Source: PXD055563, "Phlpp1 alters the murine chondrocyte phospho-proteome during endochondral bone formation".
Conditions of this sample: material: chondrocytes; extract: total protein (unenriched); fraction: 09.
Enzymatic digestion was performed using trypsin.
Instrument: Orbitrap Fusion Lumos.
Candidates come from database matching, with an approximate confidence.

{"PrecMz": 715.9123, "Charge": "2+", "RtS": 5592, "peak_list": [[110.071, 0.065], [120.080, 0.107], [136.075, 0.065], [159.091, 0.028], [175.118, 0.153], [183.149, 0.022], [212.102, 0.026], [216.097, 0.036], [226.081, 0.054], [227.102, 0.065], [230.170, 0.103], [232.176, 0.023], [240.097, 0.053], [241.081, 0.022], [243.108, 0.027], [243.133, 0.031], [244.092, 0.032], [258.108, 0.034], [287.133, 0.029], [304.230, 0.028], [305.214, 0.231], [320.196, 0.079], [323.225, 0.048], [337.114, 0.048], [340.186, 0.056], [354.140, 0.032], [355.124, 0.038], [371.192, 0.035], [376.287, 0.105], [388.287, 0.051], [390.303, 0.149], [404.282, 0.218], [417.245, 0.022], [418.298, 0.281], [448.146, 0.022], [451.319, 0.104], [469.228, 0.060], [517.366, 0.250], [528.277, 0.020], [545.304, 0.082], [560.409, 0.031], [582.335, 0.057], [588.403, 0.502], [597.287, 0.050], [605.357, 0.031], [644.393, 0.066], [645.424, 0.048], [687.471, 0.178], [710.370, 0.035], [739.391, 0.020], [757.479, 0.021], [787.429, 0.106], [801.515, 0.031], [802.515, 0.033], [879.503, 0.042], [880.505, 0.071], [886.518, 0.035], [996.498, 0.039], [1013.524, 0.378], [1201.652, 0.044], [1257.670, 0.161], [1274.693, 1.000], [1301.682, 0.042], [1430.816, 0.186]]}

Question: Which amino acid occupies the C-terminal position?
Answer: Arginine (R).

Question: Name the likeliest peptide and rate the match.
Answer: (tmtpro)-IPELEQLER
Est. probability: 99%

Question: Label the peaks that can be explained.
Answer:
y1	175.12
y2-NH3	287.13
whole tag	305.21
internal PEL	340.19
internal LEQ	371.19
a1	390.30
y3	417.25
b1	418.30
internal PELE	469.23
y4-NH3	528.28
y4	545.30
internal PELEQ	597.29
b3	644.39
internal PELEQL	710.37
b4	757.48
y6	787.43
b5	886.52
y8-NH3	996.50
y8	1013.52
prec	1430.82